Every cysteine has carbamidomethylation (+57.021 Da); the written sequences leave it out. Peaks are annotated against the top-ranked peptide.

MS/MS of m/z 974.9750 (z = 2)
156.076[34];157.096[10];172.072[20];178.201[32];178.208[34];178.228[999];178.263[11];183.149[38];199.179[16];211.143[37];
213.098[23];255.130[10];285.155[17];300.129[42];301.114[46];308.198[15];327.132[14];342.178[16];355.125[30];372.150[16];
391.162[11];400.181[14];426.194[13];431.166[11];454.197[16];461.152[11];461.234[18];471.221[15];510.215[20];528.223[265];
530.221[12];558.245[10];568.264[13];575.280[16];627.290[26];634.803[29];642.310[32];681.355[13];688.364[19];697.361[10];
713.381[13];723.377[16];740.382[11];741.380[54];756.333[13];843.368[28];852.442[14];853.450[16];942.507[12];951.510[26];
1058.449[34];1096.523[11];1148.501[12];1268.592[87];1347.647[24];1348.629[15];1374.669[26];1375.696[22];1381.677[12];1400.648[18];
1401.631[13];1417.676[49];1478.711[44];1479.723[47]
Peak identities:
  156.076 y1 +H
  213.098 y2 +G
  300.129 y3 +S
  431.166 y4 +M
  528.223 y5 +P
  627.290 y6 +V
  756.333 y7 +E
  843.368 y8 +S
  1058.449 y10 +SQ
  1268.592 y12 +PL
  634.803 y12²⁺
  1381.677 y13 +L
  1478.711 y14 +P
  285.155 b3 +VAN
  342.178 b4 +G
  471.221 b5 +E
  568.264 b6 +P
  681.355 b7 +L
  510.215 y5-H2O
  454.197 b5-NH3
  301.114 internal-NGE
  308.198 internal-PLP
  372.150 internal-ANGE
  642.310 internal-PLSQSE
  1479.723 y14 iso1
Proposed peptides:
1. VANGEPLPLSQSEVPMSGH (prob. 0.99)
Modifications: none | Molecular formula: C83H133N23O29S | Calculated monoisotopic mass: 1947.9360 Da | Precursor error: -0.3 ppm | Explained intensity: 34% | Bonds covered: 14 of 18 | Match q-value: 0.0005 | Precursor neutral mass: 1947.935 Da | Peptide ends: one end was not made by the enzyme | Order not fixed by the main ion series: V1-N3, P8-L9, S10-Q11

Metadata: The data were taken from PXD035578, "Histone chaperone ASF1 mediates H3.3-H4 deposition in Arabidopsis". Organism(s): Arabidopsis thaliana. Sample conditions: strain: Col-0; method: IP-MS, 140 min gradient, Orbitrap. Digestion was done with trypsin. The method of fragmentation was HCD.